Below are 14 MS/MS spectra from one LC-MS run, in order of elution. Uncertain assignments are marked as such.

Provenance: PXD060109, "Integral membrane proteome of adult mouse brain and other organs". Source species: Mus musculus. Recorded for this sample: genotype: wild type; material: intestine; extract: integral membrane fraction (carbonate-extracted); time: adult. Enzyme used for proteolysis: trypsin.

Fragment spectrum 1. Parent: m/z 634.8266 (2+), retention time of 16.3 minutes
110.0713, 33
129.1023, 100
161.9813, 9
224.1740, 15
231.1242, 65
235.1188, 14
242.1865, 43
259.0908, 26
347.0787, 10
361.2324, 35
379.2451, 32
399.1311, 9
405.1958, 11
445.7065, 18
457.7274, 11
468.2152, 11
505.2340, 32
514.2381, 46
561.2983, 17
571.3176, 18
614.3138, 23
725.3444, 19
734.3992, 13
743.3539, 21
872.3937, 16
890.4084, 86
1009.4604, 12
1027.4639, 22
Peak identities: 405.1958: y3+ +KEE | 890.4084: y8+ | 445.7065: y8++ | 1027.4639: y9+ +H | 514.2381: y9++ | 242.1865: b2+ +LK | 379.2451: b3+ +H | 561.2983: b10++ | 259.0908: y2-H2O+ | 872.3937: y8-H2O+ | 1009.4604: y9-H2O+ | 505.2340: y9-H2O++ | 224.1740: b2-H2O+ | 361.2324: b3-H2O+ | 235.1188: int(HP) | 614.3138: int(PAETSK) | 110.0713: imm. H
Suggested sequence: LKHPAETSKEE (high)
Elemental formula: C54H89N15O20; Calculated monoisotopic mass: 1267.6408 Da; Error: -1.7 ppm; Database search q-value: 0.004; Measured neutral mass: 1267.639 Da

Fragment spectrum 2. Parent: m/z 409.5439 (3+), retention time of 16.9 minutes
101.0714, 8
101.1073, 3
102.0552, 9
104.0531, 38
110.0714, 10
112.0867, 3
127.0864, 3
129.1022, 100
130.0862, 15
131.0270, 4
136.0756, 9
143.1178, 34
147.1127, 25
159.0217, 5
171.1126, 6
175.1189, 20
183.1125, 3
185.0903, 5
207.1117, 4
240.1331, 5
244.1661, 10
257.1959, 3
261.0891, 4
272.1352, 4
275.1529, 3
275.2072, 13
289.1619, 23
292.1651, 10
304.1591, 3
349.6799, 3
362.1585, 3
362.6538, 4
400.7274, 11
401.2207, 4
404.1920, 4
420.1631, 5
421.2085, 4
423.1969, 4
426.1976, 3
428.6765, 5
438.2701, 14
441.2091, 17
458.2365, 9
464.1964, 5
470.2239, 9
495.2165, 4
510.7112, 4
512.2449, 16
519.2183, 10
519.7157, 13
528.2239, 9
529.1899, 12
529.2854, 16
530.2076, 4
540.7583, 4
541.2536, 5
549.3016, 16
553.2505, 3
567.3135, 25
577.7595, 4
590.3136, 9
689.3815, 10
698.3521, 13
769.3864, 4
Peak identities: 147.1127: y1+ +K | 275.2072: y2+ +K | 438.2701: y3+ +Y | 567.3135: y4+ +E | 698.3521: y5+ +M | 349.6799: y5++ | 769.3864: y6+ +A | 458.2365: b4+ | 540.7583: b9++ | 129.1022: y1-H2O+ | 130.0862: y1-NH3+ | 257.1959: y2-H2O+ | 549.3016: y4-H2O+ | 275.1529: y4-H2O++ | 541.2536: y9-NH3++ | 240.1331: b2-NH3+ | 441.2091: b4-NH3+ | 512.2449: b5-NH3+ | 101.1073: a1+ | 421.2085: int(EYK) | 101.0714: imm. Q | 102.0552: imm. E | 104.0531: imm. M | 136.0756: imm. Y
Suggested sequence: KQSNAMEYKK (very high)
Elemental formula: C52H87N15O17S; Calculated monoisotopic mass: 1225.6125 Da; Error: -2.1 ppm; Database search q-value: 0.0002; Measured neutral mass: 1225.610 Da

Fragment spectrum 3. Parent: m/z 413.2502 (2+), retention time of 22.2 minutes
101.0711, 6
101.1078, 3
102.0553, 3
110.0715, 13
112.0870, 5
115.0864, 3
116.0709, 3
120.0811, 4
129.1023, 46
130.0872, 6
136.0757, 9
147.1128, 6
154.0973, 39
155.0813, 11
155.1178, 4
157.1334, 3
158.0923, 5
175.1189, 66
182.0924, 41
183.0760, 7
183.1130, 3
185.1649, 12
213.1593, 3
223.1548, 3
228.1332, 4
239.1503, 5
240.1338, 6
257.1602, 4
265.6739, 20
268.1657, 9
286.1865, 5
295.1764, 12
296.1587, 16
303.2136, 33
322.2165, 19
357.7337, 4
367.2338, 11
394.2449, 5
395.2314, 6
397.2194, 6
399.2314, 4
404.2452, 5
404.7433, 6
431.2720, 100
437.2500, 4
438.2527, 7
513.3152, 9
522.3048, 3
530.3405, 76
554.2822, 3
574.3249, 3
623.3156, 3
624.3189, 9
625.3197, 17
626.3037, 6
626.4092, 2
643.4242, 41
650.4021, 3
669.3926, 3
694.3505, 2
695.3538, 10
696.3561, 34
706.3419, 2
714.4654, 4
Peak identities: 175.1189: y1+ +R | 431.2720: y4+ +GKA | 530.3405: y5+ +V | 265.6739: y5++ | 296.1587: b3+ +TPP | 395.2314: b4+ +V | 158.0923: y1-NH3+ | 513.3152: y5-NH3+ | 257.1602: y5-NH3++ | 268.1657: a3+ | 367.2338: a4+ | 404.2452: parent-H2O++ | 101.1078: imm. K | 112.0870: imm. R-NH3
Suggested sequence: TPPVGKAR (low)
Measured neutral mass: 824.486 Da

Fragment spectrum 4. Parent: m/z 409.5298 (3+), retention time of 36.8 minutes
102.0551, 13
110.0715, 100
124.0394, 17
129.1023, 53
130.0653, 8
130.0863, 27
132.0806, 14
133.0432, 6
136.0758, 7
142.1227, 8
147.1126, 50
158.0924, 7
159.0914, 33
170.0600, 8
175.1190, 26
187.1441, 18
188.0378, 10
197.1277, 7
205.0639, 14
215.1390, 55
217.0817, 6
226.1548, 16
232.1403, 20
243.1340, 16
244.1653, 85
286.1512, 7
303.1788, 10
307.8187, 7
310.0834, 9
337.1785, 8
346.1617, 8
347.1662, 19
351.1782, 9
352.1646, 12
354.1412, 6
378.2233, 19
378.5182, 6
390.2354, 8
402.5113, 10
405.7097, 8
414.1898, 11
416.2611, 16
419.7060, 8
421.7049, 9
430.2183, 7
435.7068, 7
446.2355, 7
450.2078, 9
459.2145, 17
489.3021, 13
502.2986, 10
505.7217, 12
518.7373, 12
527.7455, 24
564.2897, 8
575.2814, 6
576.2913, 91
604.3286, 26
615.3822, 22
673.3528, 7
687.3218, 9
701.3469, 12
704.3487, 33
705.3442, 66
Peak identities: 175.1190: y1+ +R | 232.1403: y2+ +G | 347.1662: y3+ +D | 446.2355: y4+ +V | 575.2814: y5+ +E | 158.0924: a2+ | 102.0551: imm. E | 110.0715: imm. H
Suggested sequence: GQHELSEVDGR (very high)
Elemental formula: C49H79N17O20; Calculated monoisotopic mass: 1225.5687 Da; Error: -0.9 ppm; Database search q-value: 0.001; Measured neutral mass: 1225.568 Da

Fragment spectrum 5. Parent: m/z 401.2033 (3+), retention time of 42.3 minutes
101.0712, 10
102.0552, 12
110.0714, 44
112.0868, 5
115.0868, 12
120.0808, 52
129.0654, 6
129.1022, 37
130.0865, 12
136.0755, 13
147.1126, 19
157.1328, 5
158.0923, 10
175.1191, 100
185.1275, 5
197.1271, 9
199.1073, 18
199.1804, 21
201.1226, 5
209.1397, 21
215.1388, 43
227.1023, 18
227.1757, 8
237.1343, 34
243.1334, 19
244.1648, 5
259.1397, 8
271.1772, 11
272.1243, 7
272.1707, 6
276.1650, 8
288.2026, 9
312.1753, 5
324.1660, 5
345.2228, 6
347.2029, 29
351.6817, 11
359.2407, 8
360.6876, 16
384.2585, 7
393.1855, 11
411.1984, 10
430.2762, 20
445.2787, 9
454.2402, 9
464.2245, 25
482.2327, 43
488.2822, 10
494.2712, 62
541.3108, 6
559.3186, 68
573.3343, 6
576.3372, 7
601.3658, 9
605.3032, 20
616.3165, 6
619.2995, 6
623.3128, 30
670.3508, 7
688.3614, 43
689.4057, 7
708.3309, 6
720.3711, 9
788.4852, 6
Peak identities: 175.1191: y1+ +R | 276.1650: y2+ +T | 347.2029: y3+ +A | 494.2712: y4+ +F | 623.3128: y5+ +E | 720.3711: y6+ +P | 360.6876: y6++ | 237.1343: b2+ +HV | 324.1660: b3+ +S | 411.1984: b4+ +S | 482.2327: b5+ +A | 708.3309: b7+ +PE | 158.0923: y1-NH3+ | 259.1397: y2-NH3+ | 605.3032: y5-H2O+ | 351.6817: y6-H2O++ | 393.1855: b4-H2O+ | 464.2245: b5-H2O+ | 209.1397: a2+ | 454.2402: a5+ | 199.1073: int(PE-CO) | 227.1023: int(PE) | 102.0552: imm. E | 110.0714: imm. H | 112.0868: imm. R-NH3 | 120.0808: imm. F
Suggested sequence: HVSSAPEFATR (very high)
Elemental formula: C52H80N16O17; Calculated monoisotopic mass: 1200.5887 Da; Error: -0.6 ppm; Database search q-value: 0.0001; Measured neutral mass: 1200.588 Da

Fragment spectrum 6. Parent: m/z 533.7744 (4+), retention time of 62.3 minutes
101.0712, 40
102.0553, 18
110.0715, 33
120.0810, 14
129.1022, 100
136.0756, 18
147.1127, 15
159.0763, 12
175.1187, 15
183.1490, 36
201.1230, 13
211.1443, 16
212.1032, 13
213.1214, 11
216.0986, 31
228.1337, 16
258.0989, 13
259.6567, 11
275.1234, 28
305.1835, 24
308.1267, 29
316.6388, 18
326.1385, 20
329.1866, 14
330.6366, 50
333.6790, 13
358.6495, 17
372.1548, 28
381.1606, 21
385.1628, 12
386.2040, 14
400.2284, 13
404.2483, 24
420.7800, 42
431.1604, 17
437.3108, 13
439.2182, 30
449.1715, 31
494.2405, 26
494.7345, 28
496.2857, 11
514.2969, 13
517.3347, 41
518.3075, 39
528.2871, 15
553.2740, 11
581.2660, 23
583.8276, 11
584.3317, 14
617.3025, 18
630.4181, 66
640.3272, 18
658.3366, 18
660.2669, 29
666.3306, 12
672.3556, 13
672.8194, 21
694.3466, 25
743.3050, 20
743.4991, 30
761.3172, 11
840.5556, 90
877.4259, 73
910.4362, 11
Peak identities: 175.1187: y1+ +R | 329.1866: y3+ +GP | 400.2284: y4+ +A | 666.3306: y6+ +HE | 877.4259: y8+ +PN | 439.2182: y8++ | 617.3025: y11++ +EVQ | 658.3366: b6+ | 494.2405: y9-H2O++ | 494.7345: y9-NH3++ | 672.8194: y12-NH3++ | 640.3272: b6-H2O+ | 102.0553: a1+ | 101.0712: imm. Q | 110.0715: imm. H
Suggested sequence: EKLTGELQEVQPNHEAGPR (high)
Elemental formula: C90H146N28O32; Calculated monoisotopic mass: 2131.0658 Da; Error: +1.3 ppm; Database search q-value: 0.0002; Measured neutral mass: 2131.068 Da

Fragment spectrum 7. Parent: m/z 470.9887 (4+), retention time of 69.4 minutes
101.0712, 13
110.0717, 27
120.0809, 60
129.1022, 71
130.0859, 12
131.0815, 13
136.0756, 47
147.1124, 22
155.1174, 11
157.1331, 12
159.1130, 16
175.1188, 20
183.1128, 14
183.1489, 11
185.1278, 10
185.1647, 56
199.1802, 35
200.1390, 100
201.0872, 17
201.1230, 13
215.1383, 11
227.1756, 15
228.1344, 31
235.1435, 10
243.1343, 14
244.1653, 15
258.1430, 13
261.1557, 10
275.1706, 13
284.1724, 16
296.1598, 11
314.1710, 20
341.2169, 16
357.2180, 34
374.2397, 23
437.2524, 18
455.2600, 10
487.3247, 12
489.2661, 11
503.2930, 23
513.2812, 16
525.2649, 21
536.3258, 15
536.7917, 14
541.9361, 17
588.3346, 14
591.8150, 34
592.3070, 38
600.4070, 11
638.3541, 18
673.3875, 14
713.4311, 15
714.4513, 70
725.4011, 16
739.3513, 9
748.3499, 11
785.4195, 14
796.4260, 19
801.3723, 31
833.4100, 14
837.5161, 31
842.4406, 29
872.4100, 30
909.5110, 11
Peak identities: 175.1188: y1+ +R | 437.2524: y3+ +YV | 536.3258: y4+ +V | 673.3875: y5+ +H | 833.4100: y6+ +C[+57.0215] | 748.3499: y11++ | 541.9361: y12+++ +K | 258.1430: b3+ +ASV | 739.3513: y11-H2O++ | 131.0815: a2+ | 101.0712: imm. Q | 110.0717: imm. H | 136.0756: imm. Y
Suggested sequence: ASVKEQEYLC[+57.0215]HVYVR (very high)
Elemental formula: C83H129N23O25S; Calculated monoisotopic mass: 1879.9251 Da; Error: +0.3 ppm; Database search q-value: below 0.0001; Measured neutral mass: 1879.926 Da
Probably co-isolated: VIQYLAHVASSPK (3+, m/z 471.60): 147.1124: y1+ | 244.1653: y2+ | 341.2169: b3+ | 489.2661: y5+ | 588.3346: y6+ | 796.4260: y8+ | 909.5110: y9+

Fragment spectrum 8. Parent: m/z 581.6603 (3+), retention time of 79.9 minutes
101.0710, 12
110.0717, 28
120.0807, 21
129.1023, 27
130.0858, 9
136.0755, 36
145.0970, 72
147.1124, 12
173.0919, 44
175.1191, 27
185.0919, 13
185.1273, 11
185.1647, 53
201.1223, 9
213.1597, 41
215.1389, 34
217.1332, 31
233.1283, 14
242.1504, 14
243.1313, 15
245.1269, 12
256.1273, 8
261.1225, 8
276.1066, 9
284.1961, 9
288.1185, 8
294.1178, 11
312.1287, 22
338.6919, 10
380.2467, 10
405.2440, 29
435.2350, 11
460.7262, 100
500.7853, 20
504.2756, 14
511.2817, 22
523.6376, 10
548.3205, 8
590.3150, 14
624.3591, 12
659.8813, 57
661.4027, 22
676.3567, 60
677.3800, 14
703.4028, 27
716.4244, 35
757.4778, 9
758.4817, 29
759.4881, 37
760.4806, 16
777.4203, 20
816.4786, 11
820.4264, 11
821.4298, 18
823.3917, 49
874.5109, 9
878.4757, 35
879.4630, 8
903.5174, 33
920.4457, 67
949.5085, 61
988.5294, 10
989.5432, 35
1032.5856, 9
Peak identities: 175.1191: y1+ +R | 405.2440: y6++ | 511.2817: y8++ +PD | 624.3591: y10++ +LI | 659.8813: y11++ +A | 716.4244: y12++ +I | 523.6376: y13+++ +H | 312.1287: b3+ +SSH | 294.1178: b3-H2O+ | 110.0717: imm. H
Suggested sequence: SSHIALIPDVEHIRR (high)
Elemental formula: C76H127N25O22; Calculated monoisotopic mass: 1741.9588 Da; Error: +0.2 ppm; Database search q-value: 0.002; Measured neutral mass: 1741.959 Da
Probably co-isolated: YPSIIIDQSK (2+, m/z 582.32): 147.1124: y1+ | 261.1225: b2+ | 590.3150: y5+ | 703.4028: y6+ | 816.4786: y7+ | 903.5174: y8+

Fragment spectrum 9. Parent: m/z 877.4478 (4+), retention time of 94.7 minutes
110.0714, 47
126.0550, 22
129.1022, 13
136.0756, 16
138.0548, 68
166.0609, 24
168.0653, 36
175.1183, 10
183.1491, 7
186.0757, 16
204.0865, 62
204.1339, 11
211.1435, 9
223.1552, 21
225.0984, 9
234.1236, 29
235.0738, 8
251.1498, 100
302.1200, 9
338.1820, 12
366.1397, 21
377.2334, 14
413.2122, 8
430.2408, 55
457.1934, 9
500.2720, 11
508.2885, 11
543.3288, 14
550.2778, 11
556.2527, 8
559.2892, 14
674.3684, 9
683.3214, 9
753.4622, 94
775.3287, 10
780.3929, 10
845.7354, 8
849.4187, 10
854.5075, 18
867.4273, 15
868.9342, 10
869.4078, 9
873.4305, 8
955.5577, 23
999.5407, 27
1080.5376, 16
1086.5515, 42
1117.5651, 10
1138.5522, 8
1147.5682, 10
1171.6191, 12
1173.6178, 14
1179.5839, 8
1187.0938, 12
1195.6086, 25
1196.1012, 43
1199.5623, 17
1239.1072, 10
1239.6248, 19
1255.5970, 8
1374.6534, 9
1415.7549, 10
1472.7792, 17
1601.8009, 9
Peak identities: 175.1183: y1+ +R | 430.2408: y4+ +PGT | 543.3288: y5+ +L | 753.4622: y7+ +PL | 377.2334: y7++ | 854.5075: y8+ +T | 955.5577: y9+ +T | 1171.6191: y11+ +SE | 1415.7549: y13+ +PF | 1472.7792: y14+ +G | 1601.8009: y15+ +E | 1195.6086: y23++ | 1239.1072: y24++ +S | 251.1498: b2+ +LH | 338.1820: b3+ +S | 508.2885: b5+ +AV | 1117.5651: b11+ | 559.2892: b11++ | 413.2122: y4-NH3+ | 1138.5522: y22-NH3++ | 1187.0938: y23-NH3++ | 550.2778: b11-H2O++ | 223.1552: a2+ | 183.1491: int(PL-CO) | 211.1435: int(PL) | 225.0984: int(HS) | 110.0714: imm. H | 1196.1012: y23++ isotope
Suggested sequence: LHSAVLGQSHSPPVAADHTEGPFSETTPLLPGTR (high)
Elemental formula: C154H240N44O50; Calculated monoisotopic mass: 3505.7590 Da; Error: +0.9 ppm; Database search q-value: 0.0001; Measured neutral mass: 3505.762 Da

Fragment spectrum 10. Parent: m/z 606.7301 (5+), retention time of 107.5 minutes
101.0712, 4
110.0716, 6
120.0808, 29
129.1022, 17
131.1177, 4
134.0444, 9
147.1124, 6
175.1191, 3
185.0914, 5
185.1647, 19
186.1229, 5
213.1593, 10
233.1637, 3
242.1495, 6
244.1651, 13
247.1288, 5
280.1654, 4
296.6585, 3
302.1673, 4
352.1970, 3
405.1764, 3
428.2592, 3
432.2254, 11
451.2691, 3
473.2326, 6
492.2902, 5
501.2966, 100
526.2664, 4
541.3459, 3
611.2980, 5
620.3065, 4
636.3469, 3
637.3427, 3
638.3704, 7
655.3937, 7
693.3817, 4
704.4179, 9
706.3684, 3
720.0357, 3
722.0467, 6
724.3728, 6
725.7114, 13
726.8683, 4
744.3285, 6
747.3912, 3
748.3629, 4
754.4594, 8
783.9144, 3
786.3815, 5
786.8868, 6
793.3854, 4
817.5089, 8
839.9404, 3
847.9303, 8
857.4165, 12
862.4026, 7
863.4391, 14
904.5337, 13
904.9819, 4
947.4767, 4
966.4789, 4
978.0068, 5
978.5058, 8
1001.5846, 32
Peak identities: 147.1124: y1+ +K | 244.1651: y2+ +P | 526.2664: y8++ | 747.3912: y12++ | 839.9404: y14++ +NA | 725.7114: y19+++ | 428.2592: b3+ +KLW | 541.3459: b4+ +L | 655.3937: b5+ +N | 754.4594: b6+ +V | 451.2691: b12+++ | 129.1022: y1-H2O+ | 638.3704: b5-NH3+ | 101.0712: imm. Q | 110.0716: imm. H
Suggested sequence: KLWLNVTPGKDVNADTILHYHQELPK (high)
Elemental formula: C139H217N37O39; Calculated monoisotopic mass: 3028.6134 Da; Error: +0.2 ppm; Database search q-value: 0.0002; Measured neutral mass: 3028.614 Da

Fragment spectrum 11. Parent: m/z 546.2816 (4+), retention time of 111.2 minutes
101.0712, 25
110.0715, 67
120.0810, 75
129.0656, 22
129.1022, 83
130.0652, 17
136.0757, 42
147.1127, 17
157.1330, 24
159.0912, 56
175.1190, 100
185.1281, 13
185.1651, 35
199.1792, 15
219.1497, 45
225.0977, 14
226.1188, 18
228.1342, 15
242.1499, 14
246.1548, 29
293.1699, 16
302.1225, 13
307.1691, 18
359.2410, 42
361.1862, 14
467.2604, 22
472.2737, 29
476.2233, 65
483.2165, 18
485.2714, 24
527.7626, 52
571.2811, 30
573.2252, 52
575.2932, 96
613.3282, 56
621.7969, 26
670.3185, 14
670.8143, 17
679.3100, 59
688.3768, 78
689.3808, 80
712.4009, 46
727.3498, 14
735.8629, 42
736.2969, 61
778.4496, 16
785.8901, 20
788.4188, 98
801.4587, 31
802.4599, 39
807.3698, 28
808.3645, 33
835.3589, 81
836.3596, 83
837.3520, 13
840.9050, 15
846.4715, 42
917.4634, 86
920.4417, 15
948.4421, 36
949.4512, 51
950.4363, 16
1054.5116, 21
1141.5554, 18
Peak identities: 175.1190: y1+ +R | 246.1548: y2+ +A | 359.2410: y3+ +L | 788.4188: y6+ +GWW | 917.4634: y7+ +E | 1054.5116: y8+ +H | 527.7626: y8++ | 1141.5554: y9+ +S | 571.2811: y9++ | 621.7969: y10++ +T | 679.3100: y11++ +D | 735.8629: y12++ +L | 129.0656: b2+ +AG | 485.2714: b5+ +DKL | 613.3282: b6+ +Q | 307.1691: b6++ | 712.4009: b7+ +V | 670.3185: y11-H2O++ | 670.8143: y11-NH3++ | 727.3498: y12-NH3++ | 840.9050: y14-NH3++ | 467.2604: b5-H2O+ | 101.0712: a2+ | 157.1330: int(LA-CO) | 185.1281: int(LA) | 225.0977: int(SH) | 228.1342: int(QV) | 242.1499: int(LQ) | 110.0715: imm. H | 159.0912: imm. W
Suggested sequence: AGDKLQVLDTSHEGWWLAR (very high)
Elemental formula: C98H148N28O29; Calculated monoisotopic mass: 2181.0967 Da; Error: +0.3 ppm; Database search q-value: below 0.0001; Measured neutral mass: 2181.097 Da

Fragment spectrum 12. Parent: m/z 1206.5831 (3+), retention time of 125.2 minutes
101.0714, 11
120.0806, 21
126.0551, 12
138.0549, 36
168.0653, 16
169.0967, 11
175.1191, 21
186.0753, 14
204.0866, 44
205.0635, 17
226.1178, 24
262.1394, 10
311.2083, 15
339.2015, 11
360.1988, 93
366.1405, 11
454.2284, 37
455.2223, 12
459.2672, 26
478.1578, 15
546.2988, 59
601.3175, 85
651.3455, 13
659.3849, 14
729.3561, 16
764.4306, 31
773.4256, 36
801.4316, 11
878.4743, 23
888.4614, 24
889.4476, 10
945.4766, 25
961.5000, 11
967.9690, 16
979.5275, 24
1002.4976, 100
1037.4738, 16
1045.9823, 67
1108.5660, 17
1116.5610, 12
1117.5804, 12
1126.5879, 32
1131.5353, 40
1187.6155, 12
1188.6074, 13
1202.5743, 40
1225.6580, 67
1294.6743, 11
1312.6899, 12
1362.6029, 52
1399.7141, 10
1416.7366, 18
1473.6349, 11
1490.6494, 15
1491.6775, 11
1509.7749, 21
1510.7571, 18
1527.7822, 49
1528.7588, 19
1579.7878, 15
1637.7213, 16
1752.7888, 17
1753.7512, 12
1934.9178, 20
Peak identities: 175.1191: y1+ +R | 360.1988: y3+ +GQ | 459.2672: y4+ +V | 546.2988: y5+ +S | 659.3849: y6+ +L | 773.4256: y7+ +N | 888.4614: y8+ +D | 945.4766: y9+ +G | 1002.4976: y10+ +G | 1131.5353: y11+ +E | 1202.5743: y12+ +A | 1362.6029: y13+ +C[+57.0215] | 1637.7213: y15+ +FQ | 1045.9823: y20++ | 651.3455: b6+ | 764.4306: b7+ +L | 878.4743: b8+ +N | 979.5275: b9+ +T | 1126.5879: b10+ +F | 1225.6580: b11+ +V | 1312.6899: b12+ +S | 1399.7141: b13+ +S | 1527.7822: b14+ +Q | 1473.6349: y14-NH3+ | 1037.4738: y20-NH3++ | 1294.6743: b12-H2O+ | 1509.7749: b14-H2O+ | 1510.7571: b14-NH3+ | 169.0967: int(PA) | 226.1178: int(QP) | 339.2015: int(PAGL) | 454.2284: int(PAGLD) | 101.0714: imm. Q | 120.0806: imm. F
Suggested sequence: ALELSHLNTFVSSQPAGLDFQC[+57.0215]AEGGDNLSVGQR (very high)
Elemental formula: C154H241N45O54S; Calculated monoisotopic mass: 3616.7216 Da; Error: +1.6 ppm; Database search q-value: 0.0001; Measured neutral mass: 3616.727 Da
Probably co-isolated: GM[+15.9949]SADPEEYDLADLSSLPEIDK (2+, m/z 1206.05): 205.0635: b2+ | 262.1394: y2+ | 478.1578: b5+ | 601.3175: y5+ | 801.4316: y7+ | 1187.6155: y11+

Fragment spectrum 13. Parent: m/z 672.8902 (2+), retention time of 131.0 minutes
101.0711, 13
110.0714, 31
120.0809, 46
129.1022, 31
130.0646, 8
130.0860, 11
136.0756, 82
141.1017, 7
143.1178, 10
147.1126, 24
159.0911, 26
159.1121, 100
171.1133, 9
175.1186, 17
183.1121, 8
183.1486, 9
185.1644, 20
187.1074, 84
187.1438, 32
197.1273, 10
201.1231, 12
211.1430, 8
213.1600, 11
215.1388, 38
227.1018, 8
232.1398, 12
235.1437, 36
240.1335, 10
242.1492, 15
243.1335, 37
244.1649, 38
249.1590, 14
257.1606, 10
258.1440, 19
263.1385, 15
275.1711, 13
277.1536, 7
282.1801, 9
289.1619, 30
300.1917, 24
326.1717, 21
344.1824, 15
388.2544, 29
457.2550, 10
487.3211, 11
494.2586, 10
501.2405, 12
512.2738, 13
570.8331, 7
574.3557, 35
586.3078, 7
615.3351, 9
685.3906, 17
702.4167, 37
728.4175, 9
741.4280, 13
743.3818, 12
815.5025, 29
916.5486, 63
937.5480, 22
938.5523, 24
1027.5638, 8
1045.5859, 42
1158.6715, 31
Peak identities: 147.1126: y1+ +K | 275.1711: y2+ +Q | 388.2544: y3+ +L | 487.3211: y4+ +V | 574.3557: y5+ +S | 702.4167: y6+ +Q | 815.5025: y7+ +I | 916.5486: y8+ +T | 1045.5859: y9+ +E | 1158.6715: y10+ +L | 187.1074: b2+ +SV | 300.1917: b3+ +L | 129.1022: y1-H2O+ | 130.0860: y1-NH3+ | 257.1606: y2-H2O+ | 258.1440: y2-NH3+ | 685.3906: y6-NH3+ | 570.8331: y10-H2O++ | 282.1801: b3-H2O+ | 512.2738: b5-H2O+ | 159.1121: a2+ | 185.1644: int(VL-CO) | 213.1600: int(VL) | 242.1492: int(IQ) | 243.1335: int(LE) | 101.0711: imm. Q
Suggested sequence: SVLETIQSVLQK (very high)
Elemental formula: C59H105N15O20; Calculated monoisotopic mass: 1343.7660 Da; Error: -0.1 ppm; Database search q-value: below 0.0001; Measured neutral mass: 1343.766 Da
Probably co-isolated: TLEELYLDANQIEELPK (3+, m/z 673.35): 215.1388: b2+ | 244.1649: y2+ | 344.1824: b3+ | 586.3078: b5+ | 615.3351: y5+ | 728.4175: y6+

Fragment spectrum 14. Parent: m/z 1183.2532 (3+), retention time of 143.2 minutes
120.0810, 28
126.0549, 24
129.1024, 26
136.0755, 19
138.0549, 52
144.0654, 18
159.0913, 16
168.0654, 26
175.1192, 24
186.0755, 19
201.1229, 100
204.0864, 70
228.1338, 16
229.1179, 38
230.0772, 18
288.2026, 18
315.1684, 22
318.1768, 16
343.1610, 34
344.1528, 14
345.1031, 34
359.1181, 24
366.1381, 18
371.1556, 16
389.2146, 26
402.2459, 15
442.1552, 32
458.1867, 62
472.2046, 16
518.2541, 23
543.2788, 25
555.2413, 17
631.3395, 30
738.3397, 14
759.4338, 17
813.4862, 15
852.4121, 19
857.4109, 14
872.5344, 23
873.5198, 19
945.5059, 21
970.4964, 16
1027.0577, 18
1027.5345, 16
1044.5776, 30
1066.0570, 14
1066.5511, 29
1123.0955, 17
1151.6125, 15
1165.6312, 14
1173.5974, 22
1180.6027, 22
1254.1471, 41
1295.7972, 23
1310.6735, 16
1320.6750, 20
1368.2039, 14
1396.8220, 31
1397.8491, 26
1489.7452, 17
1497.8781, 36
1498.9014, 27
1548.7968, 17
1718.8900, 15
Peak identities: 318.1768: y3+ +NGK | 389.2146: y4+ +A | 518.2541: y5+ +E | 631.3395: y6+ +L | 759.4338: y7+ +K | 1044.5776: y10+ +GDI | 1173.5974: y11+ +E | 1320.6750: y12+ +F | 1548.7968: y14+ +DL | 1718.8900: y16+ +GL | 1066.0570: y20++ | 229.1179: b2+ +DI | 458.1867: b5+ +DGG | 129.1024: y1-H2O+ | 1027.5345: y10-NH3+ | 201.1229: a2+ | 228.1338: int(GGI) | 230.0772: int(DGG) | 343.1610: int(DIN) | 359.1181: int(DQD) | 472.2046: int(IDQD) | 120.0810: imm. F | 1066.5511: y20++ isotope
Suggested sequence: DIDGGIDQDIFDINQGLGLDLFEGDIKLEANGK (high)
Elemental formula: C155H243N39O56; Calculated monoisotopic mass: 3546.7366 Da; Error: +0.3 ppm; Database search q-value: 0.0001; Measured neutral mass: 3546.738 Da